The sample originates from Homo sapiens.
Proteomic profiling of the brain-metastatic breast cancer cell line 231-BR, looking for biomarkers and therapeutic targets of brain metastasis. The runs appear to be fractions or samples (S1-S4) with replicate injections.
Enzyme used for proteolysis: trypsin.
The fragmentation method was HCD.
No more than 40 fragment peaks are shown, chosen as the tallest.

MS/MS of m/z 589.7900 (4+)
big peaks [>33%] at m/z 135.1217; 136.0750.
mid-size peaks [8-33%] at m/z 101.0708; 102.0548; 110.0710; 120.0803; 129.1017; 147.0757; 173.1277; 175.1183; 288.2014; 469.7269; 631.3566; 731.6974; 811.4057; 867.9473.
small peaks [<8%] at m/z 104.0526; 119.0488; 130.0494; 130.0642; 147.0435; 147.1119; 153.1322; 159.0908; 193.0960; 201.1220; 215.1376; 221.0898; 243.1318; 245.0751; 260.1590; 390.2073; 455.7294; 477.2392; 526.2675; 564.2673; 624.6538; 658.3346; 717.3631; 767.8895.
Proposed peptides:
* YGYTHLSTGDLLRSEVSSGSAR, 99%
Formula: C100H158N30O36; Mass error: -6.2 ppm; Share of listed intensity explained: 52%; Bond coverage: 12 of 21; From protein: Adenylate kinase isoenzyme 1 (AK1, P00568); Residues: 32-53; Protein's organism: Homo sapiens; Measured neutral mass: 2355.131 Da; Order not shown by the fragments: G9-V16, G19-A21
Peak labels:
175.1183  y1
390.2073  y4
477.2392  y5
564.2673  y6
717.3631  y14^2+
767.8895  y15^2+
811.4057  y16^2+
867.9473  y17^2+
624.6538  y18^3+
658.3346  y19^3+
731.6974  y21^3+
221.0898  b2
193.0960  a2
173.1277  int LS-28
201.1220  int LS
102.0548  imm(E)
110.0710  imm(H)
136.0750  imm(Y)